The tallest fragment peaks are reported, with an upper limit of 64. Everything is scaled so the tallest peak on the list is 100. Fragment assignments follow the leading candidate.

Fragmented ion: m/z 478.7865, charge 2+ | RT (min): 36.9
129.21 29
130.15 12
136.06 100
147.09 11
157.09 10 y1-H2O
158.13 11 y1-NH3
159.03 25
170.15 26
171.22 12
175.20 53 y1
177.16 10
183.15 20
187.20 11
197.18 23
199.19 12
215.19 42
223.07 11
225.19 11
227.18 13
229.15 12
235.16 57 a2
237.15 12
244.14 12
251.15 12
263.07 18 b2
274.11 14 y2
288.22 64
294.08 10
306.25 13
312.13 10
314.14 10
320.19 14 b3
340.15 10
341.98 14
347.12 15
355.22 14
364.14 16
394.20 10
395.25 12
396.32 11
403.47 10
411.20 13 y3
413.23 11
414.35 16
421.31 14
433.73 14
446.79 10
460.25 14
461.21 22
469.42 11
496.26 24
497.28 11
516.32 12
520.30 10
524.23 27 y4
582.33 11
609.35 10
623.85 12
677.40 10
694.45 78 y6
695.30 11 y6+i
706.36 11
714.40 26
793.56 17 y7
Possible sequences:
1) YVGILHVR | very strong
Mass error: -2.0 ppm; Matched intensity: 27%; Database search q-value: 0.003; Species: Homo sapiens; Order not shown by the fragments: none

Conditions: The sample was taken from Homo sapiens. Recorded for this sample: run type: fraction series; strain: HCCLM3; material: cultured cells; health: hepatocellular carcinoma; medium: DMEM with 10% fetal bovine serum; extract: whole-cell lysate tryptic peptides, high-pH reversed-phase fractionated; fraction: 2. The proteins were cleaved with trypsin. Instrument = Q Exactive HF; fragmentation = HCD. Fragment tolerance: 0.5 m/z.